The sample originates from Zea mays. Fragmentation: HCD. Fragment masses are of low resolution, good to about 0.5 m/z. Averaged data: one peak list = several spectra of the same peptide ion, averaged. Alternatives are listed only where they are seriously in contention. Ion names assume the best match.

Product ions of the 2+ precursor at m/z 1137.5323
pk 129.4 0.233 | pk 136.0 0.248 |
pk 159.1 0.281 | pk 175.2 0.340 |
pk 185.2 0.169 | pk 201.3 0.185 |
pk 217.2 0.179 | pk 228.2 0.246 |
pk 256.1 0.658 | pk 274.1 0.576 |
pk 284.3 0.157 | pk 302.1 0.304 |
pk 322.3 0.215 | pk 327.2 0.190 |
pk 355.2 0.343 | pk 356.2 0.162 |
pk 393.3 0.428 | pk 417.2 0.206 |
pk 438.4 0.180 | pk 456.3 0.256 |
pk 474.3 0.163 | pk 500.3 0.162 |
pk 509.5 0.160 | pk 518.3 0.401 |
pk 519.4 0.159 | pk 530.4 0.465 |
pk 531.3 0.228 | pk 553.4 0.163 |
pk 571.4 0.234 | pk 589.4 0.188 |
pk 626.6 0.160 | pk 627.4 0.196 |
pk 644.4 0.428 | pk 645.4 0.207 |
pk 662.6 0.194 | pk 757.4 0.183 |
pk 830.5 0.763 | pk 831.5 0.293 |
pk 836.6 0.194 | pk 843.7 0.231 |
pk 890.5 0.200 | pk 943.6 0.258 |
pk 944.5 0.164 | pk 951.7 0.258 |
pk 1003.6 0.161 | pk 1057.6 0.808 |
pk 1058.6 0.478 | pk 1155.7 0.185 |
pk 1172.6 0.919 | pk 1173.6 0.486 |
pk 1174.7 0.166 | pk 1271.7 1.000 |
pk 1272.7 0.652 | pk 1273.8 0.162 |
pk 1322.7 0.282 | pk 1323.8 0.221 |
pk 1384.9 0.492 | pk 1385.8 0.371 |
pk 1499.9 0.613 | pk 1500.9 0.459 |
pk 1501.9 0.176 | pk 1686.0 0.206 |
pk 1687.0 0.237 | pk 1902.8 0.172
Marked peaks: y1 at 175.2, y2 at 322.3, y3 at 393.3, y4 at 530.4, y5 at 644.4, y6 at 830.5, y7 at 943.6, y8 at 1057.6, y9 at 1172.6, y10 at 1271.7, y11 at 1384.9, y12 at 1499.9, y13 at 1686.0, y13^2 at 843.7, y15^2 at 951.7, b3 at 274.1, b5 at 474.3, b6 at 589.4, b8 at 890.5, b9 at 1003.6, y9-17 at 1155.7, b3-18 at 256.1, b4-18 at 355.2, b5-18 at 456.3, b6-18 at 571.4, b7-18 at 757.4, y5-17 or y10-18^2 at 627.4, immonium W at 159.1, y5 isotope at 645.4, y6 isotope at 831.5, y7 isotope at 944.5, y8 isotope at 1058.6, y9 isotope at 1173.6, y10 isotope at 1272.7, y11 isotope at 1385.8, y12 isotope at 1500.9, y13 isotope at 1687.0
Likeliest peptide: DGTVTDWDIVDNIWNHAFR
Confidence in the match: 99%
Order not fixed by the main ion series: D1-T3